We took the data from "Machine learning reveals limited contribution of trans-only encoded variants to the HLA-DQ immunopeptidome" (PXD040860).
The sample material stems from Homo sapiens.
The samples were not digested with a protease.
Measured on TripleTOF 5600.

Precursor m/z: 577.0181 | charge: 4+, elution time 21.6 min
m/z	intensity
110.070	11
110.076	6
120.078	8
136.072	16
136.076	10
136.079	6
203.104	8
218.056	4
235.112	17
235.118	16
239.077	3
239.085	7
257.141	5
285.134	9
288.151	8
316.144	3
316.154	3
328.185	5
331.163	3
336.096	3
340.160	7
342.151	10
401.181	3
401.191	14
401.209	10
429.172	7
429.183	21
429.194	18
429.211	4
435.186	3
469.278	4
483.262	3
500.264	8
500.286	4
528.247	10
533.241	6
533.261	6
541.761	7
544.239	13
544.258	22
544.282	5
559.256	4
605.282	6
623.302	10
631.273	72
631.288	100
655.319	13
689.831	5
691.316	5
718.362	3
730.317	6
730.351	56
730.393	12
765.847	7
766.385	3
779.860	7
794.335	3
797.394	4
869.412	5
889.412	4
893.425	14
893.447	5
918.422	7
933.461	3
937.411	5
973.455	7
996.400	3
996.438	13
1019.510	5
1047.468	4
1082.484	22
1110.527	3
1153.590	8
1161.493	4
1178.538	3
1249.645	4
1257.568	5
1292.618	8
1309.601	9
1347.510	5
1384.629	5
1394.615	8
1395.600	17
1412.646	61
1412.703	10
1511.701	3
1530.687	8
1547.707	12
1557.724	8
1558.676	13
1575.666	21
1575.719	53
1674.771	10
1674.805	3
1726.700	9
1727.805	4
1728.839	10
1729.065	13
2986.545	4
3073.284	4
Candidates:
- HPAENGKSNFLNCYVSGFHPS (secure, 99%)
Formula: C102H145N29O31S
Share of listed intensity explained: 57%
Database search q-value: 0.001
Taxon: Homo sapiens
Measured neutral mass: 2304.043 Da
Annotation: 631.288 -> y6, 1412.646 -> b13, 730.351 -> y7, 1575.719 -> b14, 544.258 -> y5, 1082.484 -> b10, 429.194 -> int. SGFH, 1395.600 -> b13-NH3, 235.112 -> y4-H2O(2+), 235.118 -> b2, 893.425 -> y8, 655.319 -> b12(2+), 1558.676 -> b14-NH3, 996.438 -> y9, 1547.707 -> a14, 110.070 -> imm H, 342.151 -> int. GFH, 136.076 -> imm Y, 1674.771 -> b15, 285.134 -> int. FH, 1309.601 -> b12, 1292.618 -> b12-NH3, 1394.615 -> b13-H2O, 120.078 -> imm F, 203.104 -> y2, 288.151 -> b3-H2O, 1557.724 -> b14-H2O, 541.761 -> b10(2+), 918.422 -> b9-NH3, 340.160 -> y3, 779.860 -> b14-NH3(2+), 533.241 -> b10-NH3(2+), 1384.629 -> a13, 257.141 -> int. FH-CO, 218.056 -> int. NC, 429.211 -> int. ENGK, 435.186 -> b4, 1178.538 -> b11-NH3, 316.144 -> y6(2+)